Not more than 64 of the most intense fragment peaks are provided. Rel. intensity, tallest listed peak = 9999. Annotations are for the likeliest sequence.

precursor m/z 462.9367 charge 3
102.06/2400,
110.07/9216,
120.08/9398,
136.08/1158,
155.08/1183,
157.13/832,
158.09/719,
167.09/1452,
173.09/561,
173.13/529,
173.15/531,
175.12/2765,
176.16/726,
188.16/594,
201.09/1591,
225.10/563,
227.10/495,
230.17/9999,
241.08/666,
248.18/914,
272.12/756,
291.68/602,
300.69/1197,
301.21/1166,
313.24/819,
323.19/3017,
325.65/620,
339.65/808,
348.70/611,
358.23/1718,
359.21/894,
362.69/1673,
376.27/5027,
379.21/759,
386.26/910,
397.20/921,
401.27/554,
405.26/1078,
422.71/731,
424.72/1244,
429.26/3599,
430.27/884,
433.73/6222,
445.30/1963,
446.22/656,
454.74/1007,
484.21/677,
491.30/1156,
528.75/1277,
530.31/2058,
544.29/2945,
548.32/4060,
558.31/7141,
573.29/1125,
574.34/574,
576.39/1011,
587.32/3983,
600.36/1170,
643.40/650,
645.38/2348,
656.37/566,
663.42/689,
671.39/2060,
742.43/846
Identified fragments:
mz,ion
376.27,y1 +K(+229.16)
491.30,y2 +D
548.32,y3 +G
645.38,y4 +P
323.19,y4²⁺
301.21,b1 +(+229.16)-A
429.26,b2 +Q
558.31,b3 +E
671.39,b4 +I
742.43,b5 +A
401.27,a2
530.31,a3
643.40,a4
102.06,imm E
230.17,whole tag
What it could be:
#1 (+229.16)-AQEIAPGDK(+229.16) [secure]
Modifications: a TMT 6/10/11-plex tag on the N-terminus and a TMT 6/10/11-plex tag on K9
Elemental formula: C55[13C]8H105N13[15N]2O19
Calculated monoisotopic mass: 1385.7920 Da
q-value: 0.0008
Source protein: Peptidyl-prolyl cis-trans isomerase D (Ppid, Q9CR16)
Residues: 333-341
Taxon: Mus musculus

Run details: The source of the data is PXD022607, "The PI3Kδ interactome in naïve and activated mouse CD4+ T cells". The biological material was derived from Mus musculus. Experimental condition: material: CD4+ T cell blasts; extract: streptavidin affinity purification; mixed: p110δ-AviTag vs control pull-down, unstimulated vs TCR-stimulated. Proteolysis was carried out with trypsin. Acquisition: HCD on Q Exactive Plus.